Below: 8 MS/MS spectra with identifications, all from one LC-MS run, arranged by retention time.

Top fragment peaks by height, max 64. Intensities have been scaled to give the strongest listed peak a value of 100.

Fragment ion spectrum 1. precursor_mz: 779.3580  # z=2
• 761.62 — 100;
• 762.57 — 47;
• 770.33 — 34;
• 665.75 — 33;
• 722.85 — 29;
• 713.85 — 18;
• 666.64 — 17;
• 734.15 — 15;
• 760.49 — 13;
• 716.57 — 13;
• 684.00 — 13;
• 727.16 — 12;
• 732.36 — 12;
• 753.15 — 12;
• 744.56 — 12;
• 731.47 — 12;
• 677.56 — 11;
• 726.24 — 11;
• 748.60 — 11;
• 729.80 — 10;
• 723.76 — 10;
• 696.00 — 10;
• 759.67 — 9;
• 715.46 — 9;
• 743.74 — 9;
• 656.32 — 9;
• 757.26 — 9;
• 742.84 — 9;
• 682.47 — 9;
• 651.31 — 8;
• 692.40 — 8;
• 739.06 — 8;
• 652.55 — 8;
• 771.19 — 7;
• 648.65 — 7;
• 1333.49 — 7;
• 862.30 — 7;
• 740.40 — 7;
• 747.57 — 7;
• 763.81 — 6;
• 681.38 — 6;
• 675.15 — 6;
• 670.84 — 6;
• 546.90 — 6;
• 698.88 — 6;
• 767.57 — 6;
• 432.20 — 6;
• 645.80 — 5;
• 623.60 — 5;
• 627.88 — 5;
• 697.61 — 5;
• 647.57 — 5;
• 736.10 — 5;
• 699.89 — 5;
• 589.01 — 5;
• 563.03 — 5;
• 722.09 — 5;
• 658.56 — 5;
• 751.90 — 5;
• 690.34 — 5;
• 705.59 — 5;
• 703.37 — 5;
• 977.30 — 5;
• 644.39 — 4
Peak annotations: 432.20 y_3 | 862.30 y_7 | 546.90 y_9²⁺ | 1333.49 y_11 | 692.40 b_12²⁺ | 644.39 y_5-H2O | 770.33 parent-H2O²⁺
Sequences that fit:
1. HSIQDDSLDDEKR [highly likely]
Molecular formula: C62H100N20O27 | Matched intensity: 10% | Observed mass: 1556.701 Da | Residues the ladder does not order: H1-S2, I3-Q4, S7-D10, E11-K12

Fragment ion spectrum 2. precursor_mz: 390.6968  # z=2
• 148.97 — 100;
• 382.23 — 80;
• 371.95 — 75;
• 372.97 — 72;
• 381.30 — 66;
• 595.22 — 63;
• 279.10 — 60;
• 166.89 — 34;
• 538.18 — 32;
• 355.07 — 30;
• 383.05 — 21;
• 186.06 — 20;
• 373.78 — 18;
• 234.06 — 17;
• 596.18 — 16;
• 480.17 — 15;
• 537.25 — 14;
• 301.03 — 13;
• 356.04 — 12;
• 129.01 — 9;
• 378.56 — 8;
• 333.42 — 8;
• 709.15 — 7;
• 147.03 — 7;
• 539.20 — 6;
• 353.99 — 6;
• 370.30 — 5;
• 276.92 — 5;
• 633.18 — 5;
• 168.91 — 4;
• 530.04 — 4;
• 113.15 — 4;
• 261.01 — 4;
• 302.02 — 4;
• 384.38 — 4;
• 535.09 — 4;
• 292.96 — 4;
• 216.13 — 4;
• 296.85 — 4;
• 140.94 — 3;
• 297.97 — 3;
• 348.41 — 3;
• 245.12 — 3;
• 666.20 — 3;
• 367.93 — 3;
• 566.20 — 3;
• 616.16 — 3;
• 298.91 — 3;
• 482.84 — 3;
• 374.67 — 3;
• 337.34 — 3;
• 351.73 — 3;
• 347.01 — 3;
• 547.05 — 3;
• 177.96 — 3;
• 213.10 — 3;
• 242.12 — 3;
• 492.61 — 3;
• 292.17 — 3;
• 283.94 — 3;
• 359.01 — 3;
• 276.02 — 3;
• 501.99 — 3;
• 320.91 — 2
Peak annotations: 147.03 y_1 | 234.06 y_2 | 480.17 y_4 | 595.22 y_5 | 355.07 y_6²⁺ | 186.06 b_2 | 301.03 b_3 | 129.01 y_1-H2O | 216.13 y_2-H2O | 168.91 b_2-NH3 | 283.94 b_3-NH3 | 616.16 b_6-H2O | 596.18 y_5 13C
Sequences that fit:
1. ANDVFSK [almost certain]
Molecular formula: C34H53N9O12 | Matched intensity: 22% | Observed mass: 779.379 Da | Residues the ladder does not order: V4-F5

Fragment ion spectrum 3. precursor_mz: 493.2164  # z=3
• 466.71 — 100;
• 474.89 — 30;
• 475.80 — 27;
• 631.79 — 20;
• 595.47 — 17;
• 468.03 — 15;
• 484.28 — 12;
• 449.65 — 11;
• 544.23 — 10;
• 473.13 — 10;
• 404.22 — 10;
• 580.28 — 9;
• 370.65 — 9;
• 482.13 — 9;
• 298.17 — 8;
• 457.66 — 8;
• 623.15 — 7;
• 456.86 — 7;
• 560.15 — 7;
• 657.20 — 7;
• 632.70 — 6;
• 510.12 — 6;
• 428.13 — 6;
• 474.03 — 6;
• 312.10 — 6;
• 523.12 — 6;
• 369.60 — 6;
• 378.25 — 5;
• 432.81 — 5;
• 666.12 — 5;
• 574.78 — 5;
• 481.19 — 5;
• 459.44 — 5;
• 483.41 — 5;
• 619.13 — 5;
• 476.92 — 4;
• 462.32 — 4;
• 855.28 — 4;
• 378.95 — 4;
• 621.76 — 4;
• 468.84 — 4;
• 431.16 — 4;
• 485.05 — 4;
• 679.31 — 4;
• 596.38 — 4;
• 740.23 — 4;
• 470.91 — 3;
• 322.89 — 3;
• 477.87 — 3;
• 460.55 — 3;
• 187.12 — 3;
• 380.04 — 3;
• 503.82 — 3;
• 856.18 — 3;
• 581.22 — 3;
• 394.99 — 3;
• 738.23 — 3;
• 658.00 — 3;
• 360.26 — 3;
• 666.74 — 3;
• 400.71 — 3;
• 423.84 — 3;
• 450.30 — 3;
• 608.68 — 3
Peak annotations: 523.12 y_5 | 580.28 y_6 | 740.23 y_7 | 370.65 y_7²⁺ | 855.28 y_8 | 394.99 b_3 | 510.12 b_4 | 623.15 b_5 | 738.23 b_6 | 449.65 b_7²⁺ | 482.13 a_4 | 581.22 y_6 13C | 856.18 y_8 13C
Sequences that fit:
1. HEQDIDC[Carbamidomethyl]GGGYVK [almost certain]
Molecular formula: C61H92N18O23S | Matched intensity: 15% | Observed mass: 1476.627 Da | Residues the ladder does not order: H1-Q3, G9-K13

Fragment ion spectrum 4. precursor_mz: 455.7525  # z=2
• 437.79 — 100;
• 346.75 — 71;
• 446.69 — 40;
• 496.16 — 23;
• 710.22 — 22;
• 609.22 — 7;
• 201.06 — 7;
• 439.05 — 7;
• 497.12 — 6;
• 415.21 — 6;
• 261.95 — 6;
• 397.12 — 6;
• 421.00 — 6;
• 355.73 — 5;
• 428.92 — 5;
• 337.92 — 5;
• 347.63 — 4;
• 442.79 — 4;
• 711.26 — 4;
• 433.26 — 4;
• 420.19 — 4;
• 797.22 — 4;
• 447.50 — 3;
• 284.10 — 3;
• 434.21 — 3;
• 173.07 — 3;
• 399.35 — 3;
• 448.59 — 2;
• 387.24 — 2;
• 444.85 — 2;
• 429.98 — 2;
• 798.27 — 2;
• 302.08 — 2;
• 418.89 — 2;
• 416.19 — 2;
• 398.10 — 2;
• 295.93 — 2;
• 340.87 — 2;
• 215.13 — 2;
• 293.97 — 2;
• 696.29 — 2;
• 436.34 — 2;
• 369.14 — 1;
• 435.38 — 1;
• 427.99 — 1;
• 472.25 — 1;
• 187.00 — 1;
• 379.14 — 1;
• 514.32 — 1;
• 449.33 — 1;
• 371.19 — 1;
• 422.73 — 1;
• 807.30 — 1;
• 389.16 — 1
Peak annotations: 337.92 y_2 | 439.05 y_3 | 496.16 y_4 | 609.22 y_5 | 710.22 y_6 | 355.73 y_6²⁺ | 797.22 y_7 | 201.06 b_2 | 415.21 b_4 | 346.75 y_6-H2O²⁺ | 284.10 b_3-H2O | 397.12 b_4-H2O | 173.07 a_2 | 387.24 a_4 | 446.69 parent-H2O²⁺ | 398.10 b_4-H2O 13C | 416.19 b_4 13C | 497.12 y_4 13C | 711.26 y_6 13C | 798.27 y_7 13C
Sequences that fit:
1. ISTLGTYR [almost certain]
Molecular formula: C40H67N11O13 | Matched intensity: 56% | Observed mass: 909.490 Da | Residues the ladder does not order: Y7-R8

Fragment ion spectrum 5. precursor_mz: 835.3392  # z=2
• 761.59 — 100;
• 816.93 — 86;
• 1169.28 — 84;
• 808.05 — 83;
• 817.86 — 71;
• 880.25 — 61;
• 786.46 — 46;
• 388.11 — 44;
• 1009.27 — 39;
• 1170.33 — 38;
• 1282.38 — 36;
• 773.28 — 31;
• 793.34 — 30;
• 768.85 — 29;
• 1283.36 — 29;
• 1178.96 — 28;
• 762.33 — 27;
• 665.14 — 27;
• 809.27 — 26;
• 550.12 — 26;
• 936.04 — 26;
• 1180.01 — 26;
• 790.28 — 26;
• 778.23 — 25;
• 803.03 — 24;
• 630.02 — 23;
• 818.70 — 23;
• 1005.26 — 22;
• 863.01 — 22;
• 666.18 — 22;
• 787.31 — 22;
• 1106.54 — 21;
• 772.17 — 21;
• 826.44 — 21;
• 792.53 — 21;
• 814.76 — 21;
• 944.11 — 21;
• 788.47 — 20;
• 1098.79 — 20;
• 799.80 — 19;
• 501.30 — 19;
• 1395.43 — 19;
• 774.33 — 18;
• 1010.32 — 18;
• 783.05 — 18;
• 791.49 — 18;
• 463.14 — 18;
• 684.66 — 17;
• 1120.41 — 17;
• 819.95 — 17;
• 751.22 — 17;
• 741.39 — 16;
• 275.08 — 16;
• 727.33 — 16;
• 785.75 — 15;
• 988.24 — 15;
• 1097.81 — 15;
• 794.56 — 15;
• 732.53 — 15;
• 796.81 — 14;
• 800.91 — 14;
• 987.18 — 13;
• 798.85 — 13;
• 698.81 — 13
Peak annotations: 463.14 y_4 | 550.12 y_5 | 665.14 y_6 | 793.34 y_7 | 880.25 y_8 | 1009.27 y_9 | 1169.28 y_10 | 1282.38 y_11 | 1395.43 y_12 | 778.23 y_13²⁺ | 275.08 b_2 | 790.28 b_6 | 1005.26 b_8 | 1120.41 b_9 | 772.17 b_6-H2O | 773.28 b_6-NH3 | 988.24 b_8-NH3 | 388.11 b_3 or y_3-H2O | 826.44 parent-H2O²⁺ | 774.33 b_6-NH3 13C | 1010.32 y_9 13C | 1170.33 y_10 13C | 1283.36 y_11 13C
Sequences that fit:
1. NC[Carbamidomethyl]LLC[Carbamidomethyl]ESQDSGAC[Carbamidomethyl]R [almost certain]
Molecular formula: C62H104N22O26S3 | Matched intensity: 38% | Observed mass: 1668.664 Da | Residues the ladder does not order: G11-R14

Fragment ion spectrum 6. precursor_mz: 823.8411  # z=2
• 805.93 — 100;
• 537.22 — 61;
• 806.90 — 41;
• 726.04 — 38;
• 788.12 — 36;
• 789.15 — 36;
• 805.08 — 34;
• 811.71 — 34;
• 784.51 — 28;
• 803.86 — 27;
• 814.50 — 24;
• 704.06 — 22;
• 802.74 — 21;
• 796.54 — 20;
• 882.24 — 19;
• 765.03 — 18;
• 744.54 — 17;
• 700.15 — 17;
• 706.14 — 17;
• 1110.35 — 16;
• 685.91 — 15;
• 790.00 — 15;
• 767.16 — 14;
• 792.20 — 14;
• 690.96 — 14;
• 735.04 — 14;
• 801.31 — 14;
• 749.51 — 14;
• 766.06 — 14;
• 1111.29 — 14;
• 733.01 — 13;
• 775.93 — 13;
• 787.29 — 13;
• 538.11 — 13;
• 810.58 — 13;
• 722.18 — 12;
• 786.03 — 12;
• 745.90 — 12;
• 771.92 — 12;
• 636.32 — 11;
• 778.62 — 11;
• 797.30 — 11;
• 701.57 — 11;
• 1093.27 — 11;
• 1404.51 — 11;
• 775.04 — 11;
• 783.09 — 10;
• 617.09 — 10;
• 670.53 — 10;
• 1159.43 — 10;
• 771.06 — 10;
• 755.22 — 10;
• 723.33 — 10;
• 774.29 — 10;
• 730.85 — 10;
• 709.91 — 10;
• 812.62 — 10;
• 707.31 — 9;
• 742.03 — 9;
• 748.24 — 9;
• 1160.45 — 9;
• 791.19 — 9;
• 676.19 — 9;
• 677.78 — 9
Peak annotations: 537.22 y_4 | 636.32 y_5 | 767.16 y_6 | 882.24 y_7 | 1159.43 y_9 | 765.03 b_6 | 1110.35 b_9 | 1093.27 b_9-NH3 | 538.11 y_4 13C | 1111.29 b_9 13C | 1160.45 y_9 13C
Sequences that fit:
1. DQDENYDMVSQFR [highly likely]
Molecular formula: C68H99N19O27S | Matched intensity: 17% | Observed mass: 1645.668 Da | Residues the ladder does not order: D1-E4, N5-Y6, S10-R13

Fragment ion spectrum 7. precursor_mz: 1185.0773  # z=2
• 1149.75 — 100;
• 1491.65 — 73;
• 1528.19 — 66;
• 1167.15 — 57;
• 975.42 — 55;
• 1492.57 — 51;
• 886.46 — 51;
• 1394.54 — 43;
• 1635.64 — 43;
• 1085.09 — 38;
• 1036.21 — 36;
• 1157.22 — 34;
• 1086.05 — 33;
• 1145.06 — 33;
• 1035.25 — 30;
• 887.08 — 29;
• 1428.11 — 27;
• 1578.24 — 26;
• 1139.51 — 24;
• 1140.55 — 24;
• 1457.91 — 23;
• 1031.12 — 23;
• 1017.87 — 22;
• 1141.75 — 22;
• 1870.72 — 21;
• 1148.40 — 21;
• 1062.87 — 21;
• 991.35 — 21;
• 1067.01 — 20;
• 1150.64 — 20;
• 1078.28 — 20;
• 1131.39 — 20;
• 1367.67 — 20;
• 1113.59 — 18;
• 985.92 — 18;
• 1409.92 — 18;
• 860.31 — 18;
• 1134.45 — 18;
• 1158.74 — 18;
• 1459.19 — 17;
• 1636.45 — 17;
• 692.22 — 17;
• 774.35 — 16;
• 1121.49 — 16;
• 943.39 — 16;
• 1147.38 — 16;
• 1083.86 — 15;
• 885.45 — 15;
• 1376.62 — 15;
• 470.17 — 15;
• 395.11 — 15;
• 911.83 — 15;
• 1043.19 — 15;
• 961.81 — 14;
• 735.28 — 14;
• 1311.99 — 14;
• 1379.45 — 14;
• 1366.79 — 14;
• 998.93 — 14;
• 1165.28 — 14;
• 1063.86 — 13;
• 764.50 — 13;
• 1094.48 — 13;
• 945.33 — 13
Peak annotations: 395.11 y_3 | 692.22 y_6 | 1394.54 y_13 | 1491.65 y_14 | 1635.64 y_16 | 1062.87 y_21²⁺ | 774.35 b_8-NH3 | 860.31 b_9-H2O | 975.42 y_9 or b_10 | 1376.62 y_13-H2O or b_14-H2O | 1492.57 y_14 13C | 1636.45 y_16 13C
Sequences that fit:
1. LMGVVSFGSPTC[Carbamidomethyl]GTPDAPTVFTK [highly likely]
Molecular formula: C105H165N25O33S2 | Matched intensity: 24% | Observed mass: 2368.140 Da | Residues the ladder does not order: L1-M2, G3-F7, G8-S9, T11-A17, P18-V20, F21-K23

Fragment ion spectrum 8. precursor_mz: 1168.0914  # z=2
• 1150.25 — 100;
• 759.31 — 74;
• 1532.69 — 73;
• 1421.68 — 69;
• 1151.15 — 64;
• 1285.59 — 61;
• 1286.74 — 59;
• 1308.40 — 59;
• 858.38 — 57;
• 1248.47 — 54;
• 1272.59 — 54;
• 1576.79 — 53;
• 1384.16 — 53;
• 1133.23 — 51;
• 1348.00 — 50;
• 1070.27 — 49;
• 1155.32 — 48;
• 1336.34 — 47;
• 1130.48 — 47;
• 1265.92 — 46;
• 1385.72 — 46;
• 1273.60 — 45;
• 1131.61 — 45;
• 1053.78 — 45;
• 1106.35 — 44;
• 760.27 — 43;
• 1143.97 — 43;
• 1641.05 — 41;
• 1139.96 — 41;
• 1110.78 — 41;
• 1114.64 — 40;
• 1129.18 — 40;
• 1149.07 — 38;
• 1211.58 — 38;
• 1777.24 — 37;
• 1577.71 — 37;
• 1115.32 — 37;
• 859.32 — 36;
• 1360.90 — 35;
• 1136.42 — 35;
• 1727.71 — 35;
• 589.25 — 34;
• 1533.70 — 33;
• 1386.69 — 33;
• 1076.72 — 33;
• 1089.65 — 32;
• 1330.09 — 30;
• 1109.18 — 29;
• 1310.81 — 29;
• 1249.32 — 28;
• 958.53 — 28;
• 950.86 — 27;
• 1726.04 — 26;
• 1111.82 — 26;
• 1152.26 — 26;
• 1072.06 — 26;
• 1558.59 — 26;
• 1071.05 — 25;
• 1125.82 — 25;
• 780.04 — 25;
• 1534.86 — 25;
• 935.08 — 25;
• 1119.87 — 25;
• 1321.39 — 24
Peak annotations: 589.25 y_6 | 759.31 y_8 | 858.38 y_9 | 1070.27 y_11 | 1272.59 y_13 | 1385.72 y_14 | 1532.69 y_15 | 1150.25 b_10 | 1576.79 b_14 | 1558.59 b_14-H2O | 760.27 y_8 13C | 859.32 y_9 13C | 1151.15 b_10 13C | 1273.60 y_13 13C | 1386.69 y_14 13C | 1533.70 y_15 13C | 1577.71 b_14 13C
Sequences that fit:
1. WGDTDDLFLSDLVVGLSAGQVK [highly likely]
Molecular formula: C105H163N25O35 | Matched intensity: 32% | Observed mass: 2334.168 Da | Residues the ladder does not order: W1-L7, L12-V13, G15-L16, S17-K22

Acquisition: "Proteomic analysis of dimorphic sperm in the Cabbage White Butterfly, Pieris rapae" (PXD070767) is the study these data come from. In terms of species, the sample is from Pieris rapae rapae. Sperm from ejaculatory duct separated by panning in PBS with protease inhibitor, pelleted; tryptic peptides on 50 cm PepMap C18, 240 min gradient, Orbitrap Fusion Lumos DDA positive mode, CID MS2; label-free quantification in Proteome Discoverer 2.4. Experimental condition: health: wild-caught adult male. The proteins underwent trypsin digestion. Note that the data were acquired on Orbitrap Fusion Lumos with CID fragmentation. Fragment m/z values are accurate only to about 0.5.